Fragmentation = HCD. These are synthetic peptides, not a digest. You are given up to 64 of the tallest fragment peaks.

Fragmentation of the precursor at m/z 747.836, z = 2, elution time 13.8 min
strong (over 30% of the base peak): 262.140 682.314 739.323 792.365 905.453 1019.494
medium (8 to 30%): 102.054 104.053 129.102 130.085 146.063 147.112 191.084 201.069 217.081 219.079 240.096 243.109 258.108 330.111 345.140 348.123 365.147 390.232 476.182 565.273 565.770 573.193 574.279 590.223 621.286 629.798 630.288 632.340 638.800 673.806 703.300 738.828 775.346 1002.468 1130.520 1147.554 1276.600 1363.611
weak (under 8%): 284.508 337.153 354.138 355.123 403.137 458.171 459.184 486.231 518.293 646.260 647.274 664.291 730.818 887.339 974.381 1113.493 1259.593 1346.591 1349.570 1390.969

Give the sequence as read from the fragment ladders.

Precursor record: m/z 747.836 | charge 2+ | neutral mass 1493.657 Da.

Here is the y series, read from the C-terminus and starting from water plus a proton (19.018):
y1 147.112: +128.094 = K
y2 262.140: +115.028 = D
y3 390.232: +128.092 = K
y4 518.293: +128.061 = Q
y5 632.340: +114.047 = N
y6 792.365: +160.025 = C(+57.02)
y7 905.453: +113.088 = L/I
y8 1019.494: +114.041 = N
y9 1147.554: +128.060 = Q
y10 1276.600: +129.046 = E
From the final y ion to the full peptide (MH+): 218.06 = maybe A + M(+15.99), or M + S; order not shown

In the b series, reading runs from the N-terminus and begins at a proton (1.007):
b2 219.079: +218.072 = maybe A + M(+15.99), or M + S; order not shown
b3 348.123: +129.044 = E
b4 476.182: +128.059 = Q
b5 590.223: +114.041 = N
b6 703.300: +113.077 = L/I

Result: (218.072 Da)EQNLC[+57.0215]NQKDK, incomplete where a mass is shown. L is written for L/I.

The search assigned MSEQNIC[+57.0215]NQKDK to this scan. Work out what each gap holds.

218.072: MS, 218.073 by calculation
Its calculated mass is 1493.660 Da, and the precursor gives 1493.657.

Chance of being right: 99%
Peak annotations: 147.112 -> y1+, 262.140 -> y2+, 390.232 -> y3+, 518.293 -> y4+, 632.340 -> y5+, 792.365 -> y6+, 905.453 -> y7+, 1019.494 -> y8+, 1147.554 -> y9+, 574.279 -> y9++, 1276.600 -> y10+, 638.800 -> y10++, 1363.611 -> y11+, 682.314 -> y11++, 219.079 -> b2+, 348.123 -> b3+, 476.182 -> b4+, 590.223 -> b5+, 703.300 -> b6+, 129.102 -> y1-H2O+, 130.085 -> y1-NH3+, 775.346 -> y6-NH3+, 1002.468 -> y8-NH3+, 1130.520 -> y9-NH3+, 565.273 -> y9-H2O++, 565.770 -> y9-NH3++, 629.798 -> y10-H2O++, 630.288 -> y10-NH3++, 1346.591 -> y11-NH3+, 673.806 -> y11-NH3++, 201.069 -> b2-H2O+, 330.111 -> b3-H2O+, 458.171 -> b4-H2O+, 573.193 -> b5-NH3+, 191.084 -> a2+, 738.828 -> p-H2O++, 739.323 -> p-NH3++, 217.081 -> internal SE, 240.096 -> internal EQ-H2O, 243.109 -> internal QN, 258.108 -> internal EQ, 345.140 -> internal SEQ, 403.137 -> internal C[+57.0215]NQ, 459.184 -> internal SEQN, 486.231 -> internal NQKD, 102.054 -> Imm-E, 104.053 -> Imm-M